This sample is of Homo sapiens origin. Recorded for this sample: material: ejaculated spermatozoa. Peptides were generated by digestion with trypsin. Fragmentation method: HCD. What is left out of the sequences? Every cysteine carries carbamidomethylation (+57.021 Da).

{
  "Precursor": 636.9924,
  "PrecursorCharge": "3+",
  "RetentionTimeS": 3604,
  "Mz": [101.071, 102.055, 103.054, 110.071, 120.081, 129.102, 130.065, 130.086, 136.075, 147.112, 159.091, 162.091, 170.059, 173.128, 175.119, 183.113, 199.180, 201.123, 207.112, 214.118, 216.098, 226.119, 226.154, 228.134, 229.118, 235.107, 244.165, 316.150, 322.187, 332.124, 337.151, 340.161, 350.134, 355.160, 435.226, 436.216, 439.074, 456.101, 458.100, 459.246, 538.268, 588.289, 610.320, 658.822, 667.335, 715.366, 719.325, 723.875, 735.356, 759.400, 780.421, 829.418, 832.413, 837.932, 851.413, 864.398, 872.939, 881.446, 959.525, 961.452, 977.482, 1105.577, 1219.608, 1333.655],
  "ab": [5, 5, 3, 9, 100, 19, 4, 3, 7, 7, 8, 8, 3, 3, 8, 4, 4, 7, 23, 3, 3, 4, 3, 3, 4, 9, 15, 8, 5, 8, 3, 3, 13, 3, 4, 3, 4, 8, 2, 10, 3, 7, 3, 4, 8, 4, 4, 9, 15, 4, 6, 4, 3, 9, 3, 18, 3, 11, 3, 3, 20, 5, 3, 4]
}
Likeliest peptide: FSDLLNNKLEFEHFR
Estimated probability: 99%
Lower-ranked matches: -
Formula: C88H129N23O25; Calculated mass: 1907.9530 Da; Precursor mass error: +1.2 ppm; Bond coverage: 14 of 14; Measured neutral mass: 1907.955 Da; Order not shown by the fragments: none
Peak annotations: 102.055: imm. E, 110.071: imm. H, 120.081: imm. F, 175.119: y(1), 201.123: internal DL-CO, 207.112: a(2), 228.134: internal LN, 229.118: internal DL, 235.107: b(2), 316.150: internal SDL, 322.187: y(2), 332.124: b(3)-H2O, 350.134: b(3), 459.246: y(3), 588.289: y(4), 658.822: y(10)-NH3^2, 667.335: y(10)^2, 715.366: y(11)-NH3^2, 723.875: y(11)^2, 735.356: y(5), 780.421: y(12)^2, 829.418: y(13)-NH3^2, 837.932: y(13)^2, 864.398: y(6), 872.939: y(14)-NH3^2, 881.446: y(14)^2, 977.482: y(7), 1105.577: y(8), 1219.608: y(9), 1333.655: y(10)